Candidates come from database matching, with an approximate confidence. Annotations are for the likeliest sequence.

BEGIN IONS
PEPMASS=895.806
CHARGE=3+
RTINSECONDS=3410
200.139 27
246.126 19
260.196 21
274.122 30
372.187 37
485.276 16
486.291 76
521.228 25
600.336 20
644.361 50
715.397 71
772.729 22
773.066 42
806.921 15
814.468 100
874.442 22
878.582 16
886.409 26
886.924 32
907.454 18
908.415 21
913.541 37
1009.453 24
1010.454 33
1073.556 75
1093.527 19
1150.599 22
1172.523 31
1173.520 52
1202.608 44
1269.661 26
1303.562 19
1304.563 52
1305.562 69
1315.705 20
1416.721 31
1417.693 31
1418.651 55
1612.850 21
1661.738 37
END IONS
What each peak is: y2 = 260.196 | y4 = 486.291 | y6 = 644.361 | y7 = 715.397 | y8 = 814.468 | y9 = 913.541 | y11 = 1202.608 | y12 = 1315.705 | y13 = 1416.721 | y21(2+) = 1150.599 | b2 = 200.139 | b6 = 600.336 | b10 = 1073.556 | b12 = 1269.661 | b15 = 1612.850 | b15(2+) = 806.921 | b16(2+) = 886.924
Best candidate: AKSVDVTEKDPVTLEC[+57.0215]VVAGTPELK
Estimated probability: 0.99
PTMs: carbamidomethylation on C16
Calculated mass: 2684.3942 Da
Intensity explained: 49%
Backbone bonds with an ion: 14 of 24
Measured neutral mass: 2684.396 Da

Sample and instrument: The sample was prepared from Mus musculus. Enzyme: trypsin. Mass spectrometer: Q Exactive HF. Fragmentation method: HCD.